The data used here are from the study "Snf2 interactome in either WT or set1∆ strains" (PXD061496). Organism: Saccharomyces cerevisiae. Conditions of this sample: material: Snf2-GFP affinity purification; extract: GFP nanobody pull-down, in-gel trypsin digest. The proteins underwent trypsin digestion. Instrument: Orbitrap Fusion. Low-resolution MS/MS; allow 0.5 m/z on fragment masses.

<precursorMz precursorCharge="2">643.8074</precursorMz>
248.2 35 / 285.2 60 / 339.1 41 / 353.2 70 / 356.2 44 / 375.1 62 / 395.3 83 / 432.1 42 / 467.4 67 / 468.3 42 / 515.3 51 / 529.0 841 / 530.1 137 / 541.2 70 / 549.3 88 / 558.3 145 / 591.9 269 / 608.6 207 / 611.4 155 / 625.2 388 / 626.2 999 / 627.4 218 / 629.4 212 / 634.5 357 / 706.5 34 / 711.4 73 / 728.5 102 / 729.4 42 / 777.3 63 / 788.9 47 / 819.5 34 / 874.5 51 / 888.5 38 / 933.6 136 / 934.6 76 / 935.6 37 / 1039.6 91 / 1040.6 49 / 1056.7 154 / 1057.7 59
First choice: ETPAC(+57.02)VAYFTK [very high]
Formula: C58H87N13O18S
Theoretical neutral mass: 1285.6013 Da
Error: -0.8 ppm
Intensity explained: 42%
Bonds covered: 7 of 10
Protein: Inositol hexakisphosphate and diphosphoinositol-pentakisphosphate kinase (VIP1, Q06685)
Observed mass: 1285.600 Da
Order taken from the database: E1-T2, P3-A4, T10-K11
Fragment ions:
248.2 y2
395.3 y3
529.0 y9++
558.3 y4
611.4 y5-H2O
629.4 y5
634.5 precursor-H2O++
728.5 y6
729.4 b7
874.5 b8-H2O
888.5 y7
1039.6 b9
1040.6 b9 isotope
1056.7 y9
1057.7 y9 isotope